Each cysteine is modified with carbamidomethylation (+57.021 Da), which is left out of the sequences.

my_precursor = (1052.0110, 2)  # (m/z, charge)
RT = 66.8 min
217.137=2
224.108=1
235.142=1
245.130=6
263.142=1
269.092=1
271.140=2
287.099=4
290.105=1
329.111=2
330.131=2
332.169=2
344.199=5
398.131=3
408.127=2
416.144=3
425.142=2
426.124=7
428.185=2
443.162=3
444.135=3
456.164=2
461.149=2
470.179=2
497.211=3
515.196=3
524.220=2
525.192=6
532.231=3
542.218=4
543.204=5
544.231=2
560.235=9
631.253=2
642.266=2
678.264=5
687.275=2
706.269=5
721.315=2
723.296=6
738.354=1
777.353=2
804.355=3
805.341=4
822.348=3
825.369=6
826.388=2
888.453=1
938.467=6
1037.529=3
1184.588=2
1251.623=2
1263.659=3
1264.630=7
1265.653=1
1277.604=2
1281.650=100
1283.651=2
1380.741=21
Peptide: SSDGNVYVPFVISNQYSAR (fairly confident, 90%)
Mods: none; Molecular formula: C93H139N25O31; Calculated mass: 2102.0069 Da; Backbone bonds with an ion: 8 of 18; Neutral mass: 2102.007 Da; Residues the ladder does not order: S1-V6, N14-R19
Peak assignments: 271.14 = int GNV; 287.10 = int DGN; 329.11 = b4-H2O; 444.14 = b5-NH3; 532.23 = a6; 542.22 = b6-H2O; 543.20 = b6-NH3; 560.24 = b6; 706.27 = b7-NH3; 721.32 = y6-NH3; 723.30 = b7; 738.35 = y6; 804.36 = b8-H2O; 805.34 = b8-NH3; 822.35 = b8; 825.37 = y7; 938.47 = y8; 1037.53 = y9; 1184.59 = y10; 1263.66 = y11-H2O; 1264.63 = y11-NH3; 1281.65 = y11; 1380.74 = y12

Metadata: The sample material stems from Oncorhynchus mykiss. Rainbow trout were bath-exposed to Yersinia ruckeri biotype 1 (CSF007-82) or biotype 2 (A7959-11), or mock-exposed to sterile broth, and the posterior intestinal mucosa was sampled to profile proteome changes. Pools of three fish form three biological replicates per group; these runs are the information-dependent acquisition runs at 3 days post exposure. The sample: material: posterior intestinal mucosa; treatment: Yersinia ruckeri biotype 1 (CSF007-82) bath exposure; time: 3 days post exposure; extract: FASP tryptic digest. Peptides were generated by digestion with trypsin. Which instrument? TripleTOF 5600.